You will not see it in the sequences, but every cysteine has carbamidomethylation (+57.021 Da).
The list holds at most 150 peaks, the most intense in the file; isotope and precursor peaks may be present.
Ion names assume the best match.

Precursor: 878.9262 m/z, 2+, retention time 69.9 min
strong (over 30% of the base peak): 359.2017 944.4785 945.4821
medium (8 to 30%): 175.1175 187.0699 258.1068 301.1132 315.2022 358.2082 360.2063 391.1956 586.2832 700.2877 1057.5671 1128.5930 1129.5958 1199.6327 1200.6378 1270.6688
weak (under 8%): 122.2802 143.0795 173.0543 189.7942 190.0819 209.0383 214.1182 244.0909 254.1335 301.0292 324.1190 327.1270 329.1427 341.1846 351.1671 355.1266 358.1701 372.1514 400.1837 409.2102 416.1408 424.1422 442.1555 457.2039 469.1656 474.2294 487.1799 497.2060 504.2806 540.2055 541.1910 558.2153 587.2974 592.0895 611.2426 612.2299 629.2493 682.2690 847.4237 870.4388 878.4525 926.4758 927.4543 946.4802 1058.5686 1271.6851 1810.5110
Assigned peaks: 175.1175 y1 | 359.2017 y3 | 474.2294 y4 | 847.4237 y7 | 944.4785 y8 | 1057.5671 y9 | 1128.5930 y10 | 1199.6327 y11 | 1270.6688 y12 | 173.0543 b2 | 301.1132 b3 | 416.1408 b4 | 487.1799 b5 | 558.2153 b6 | 629.2493 b7 | 700.2877 b8 | 341.1846 y3-H2O | 457.2039 y4-NH3 | 926.4758 y8-H2O | 927.4543 y8-NH3 | 469.1656 b5-H2O | 540.2055 b6-H2O | 541.1910 b6-NH3 | 611.2426 b7-H2O | 612.2299 b7-NH3 | 682.2690 b8-H2O | 143.0795 internal AA | 187.0699 internal DA | 214.1182 internal AAA | 244.0909 internal QD | 258.1068 internal DAA | 329.1427 internal DAAA | 372.1514 internal GQDA | 586.2832 internal PPYID | 360.2063 y3 13C | 945.4821 y8 13C | 946.4802 y8 13C2 | 1058.5686 y9 13C | 1129.5958 y10 13C | 1200.6378 y11 13C
Match: DGQDAAAALPPYIDPSR (confidence 99%)
Mods: none; Chemical formula: C76H117N21O27; Intensity explained: 79%; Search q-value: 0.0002; Species: Nitrospira moscoviensis

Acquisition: In terms of species, the sample is from Nitrospira moscoviensis. Conditions of this sample: run type: fraction series; strain: M-1; genome: NZ_CP011801.1; material: cells; medium: NOB mineral salts medium with nitrite; setting: membrane bioreactor, steady state; extract: soluble protein fraction, high pH reversed-phase fractionated; fraction: high pH fraction 3. Protein digestion was performed with trypsin. Source instrument: Q Exactive.